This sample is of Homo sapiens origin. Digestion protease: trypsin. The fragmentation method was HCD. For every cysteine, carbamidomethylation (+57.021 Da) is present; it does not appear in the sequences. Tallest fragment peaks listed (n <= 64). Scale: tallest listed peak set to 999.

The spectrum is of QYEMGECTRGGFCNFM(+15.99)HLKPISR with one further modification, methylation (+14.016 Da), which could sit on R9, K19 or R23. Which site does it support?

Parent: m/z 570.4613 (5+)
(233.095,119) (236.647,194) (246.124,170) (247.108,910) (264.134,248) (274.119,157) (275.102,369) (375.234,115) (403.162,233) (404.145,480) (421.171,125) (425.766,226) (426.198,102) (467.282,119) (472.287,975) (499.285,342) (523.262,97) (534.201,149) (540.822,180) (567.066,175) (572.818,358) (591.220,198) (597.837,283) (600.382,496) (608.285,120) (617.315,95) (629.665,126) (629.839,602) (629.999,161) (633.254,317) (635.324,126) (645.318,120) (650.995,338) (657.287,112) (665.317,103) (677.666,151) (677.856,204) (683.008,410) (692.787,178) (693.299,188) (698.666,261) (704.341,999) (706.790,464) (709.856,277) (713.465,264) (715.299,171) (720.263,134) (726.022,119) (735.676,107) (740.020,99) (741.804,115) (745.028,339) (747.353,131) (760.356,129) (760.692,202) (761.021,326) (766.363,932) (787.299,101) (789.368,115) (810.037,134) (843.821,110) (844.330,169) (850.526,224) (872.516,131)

It sits on R9: QYEMGECTR(+14.02)GGFCNFM(+15.99)HLKPISR. y9 2+ at 572.818, y5 at 600.382 and y10 2+ at 629.839 can be matched with the modification on R9, but not with it on K19. There is a fit between y4 at 472.287, y5 at 600.382 and y10 2+ at 629.839 and R9, and none between y4 at 472.287, y5 at 600.382 and y10 2+ at 629.839 and R23.

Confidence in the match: almost certain, 99%
Fragment ions:
236.647,y4 2+
264.134,a2
274.119,b2-H2O
275.102,b2-NH3
375.234,y3
403.162,b3-H2O
404.145,b3-NH3
421.171,b3
425.766,y7 2+
467.282,y8-CH4SO 2+
472.287,y4
499.285,y8 2+
534.201,b4-H2O
540.822,y9-CH4SO 2+
572.818,y9 2+
591.220,b5-H2O
597.837,y10-CH4SO 2+
600.382,y5
617.315,y15 3+
629.839,y10 2+
633.254,b11-H2O 2+
650.995,y16 3+
677.856,y11-CH4SO 2+
704.341,y17 3+
706.790,b12-H2O 2+
709.856,y11 2+
713.465,y6
720.263,b6-H2O
747.353,y18 3+
766.363,y19 3+
787.299,b13-NH3 2+
810.037,y20 3+
843.821,b14-H2O 2+
844.330,b14-H2O 2+ 13C
850.526,y7